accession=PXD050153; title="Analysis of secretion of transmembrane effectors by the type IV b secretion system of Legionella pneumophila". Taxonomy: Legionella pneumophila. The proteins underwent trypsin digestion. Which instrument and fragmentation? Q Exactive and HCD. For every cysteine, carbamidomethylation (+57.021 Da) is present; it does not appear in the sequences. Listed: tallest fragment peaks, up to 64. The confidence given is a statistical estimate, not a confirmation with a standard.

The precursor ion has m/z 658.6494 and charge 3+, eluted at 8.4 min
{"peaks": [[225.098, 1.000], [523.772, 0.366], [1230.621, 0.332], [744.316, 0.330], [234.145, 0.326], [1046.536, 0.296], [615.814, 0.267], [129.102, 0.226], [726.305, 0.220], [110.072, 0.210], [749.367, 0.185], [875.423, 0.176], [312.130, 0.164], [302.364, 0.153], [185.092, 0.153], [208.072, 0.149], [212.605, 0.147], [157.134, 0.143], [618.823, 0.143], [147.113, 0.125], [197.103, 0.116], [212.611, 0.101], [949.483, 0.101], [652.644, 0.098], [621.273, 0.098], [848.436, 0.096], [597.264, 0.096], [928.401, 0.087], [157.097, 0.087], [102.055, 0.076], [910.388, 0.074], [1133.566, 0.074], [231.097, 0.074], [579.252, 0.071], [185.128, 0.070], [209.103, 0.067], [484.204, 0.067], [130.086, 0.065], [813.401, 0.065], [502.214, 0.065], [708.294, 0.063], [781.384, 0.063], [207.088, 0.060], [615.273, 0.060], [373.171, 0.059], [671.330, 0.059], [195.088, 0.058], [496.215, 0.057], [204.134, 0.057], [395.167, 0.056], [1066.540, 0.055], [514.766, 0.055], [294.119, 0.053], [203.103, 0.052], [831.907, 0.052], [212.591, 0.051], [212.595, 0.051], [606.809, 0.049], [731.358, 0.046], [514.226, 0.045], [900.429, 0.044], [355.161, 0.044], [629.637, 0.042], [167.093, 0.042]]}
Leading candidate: SHSTTTEPSPTVKEEESK (confidence 99%)
Mass error: +1.9 ppm
Share of listed intensity explained: 78%
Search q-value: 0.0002
Source protein: Dot/Icm T4SS effector MavL (mavL, A0AAN5PF29)
Precursor neutral mass: 1972.926 Da
Explained peaks: 225.098 = b2+, 523.772 = y9++, 1230.621 = y11+, 744.316 = b7+, 234.145 = y2+, 1046.536 = y9+, 615.814 = y11++, 129.102 = y1-H2O+, 726.305 = b7-H2O+, 110.072 = imm. H, 749.367 = y6+, 875.423 = y16++, 312.130 = b3+, 185.092 = internal-PS, 147.113 = y1+, 197.103 = a2+, 949.483 = y8+, 652.644 = prec-H2O+++, 621.273 = y5+, 848.436 = y7+, 597.264 = b6-H2O+, 928.401 = b9+, 157.097 = internal-PS-CO, 102.055 = imm. E, 910.388 = b9-H2O+, 1133.566 = y10+, 231.097 = internal-TE, 130.086 = y1-NH3+, 781.384 = y14++, 207.088 = b2-H2O+, 615.273 = b6+, 671.330 = y12-H2O++, 496.215 = b5-H2O+, 395.167 = b4-H2O+, 514.766 = y9-H2O++, 294.119 = b3-H2O+, 203.103 = internal-TT, 831.907 = y15++, 606.809 = y11-H2O++, 731.358 = y6-H2O+, 514.226 = b5+, 629.637 = y17+++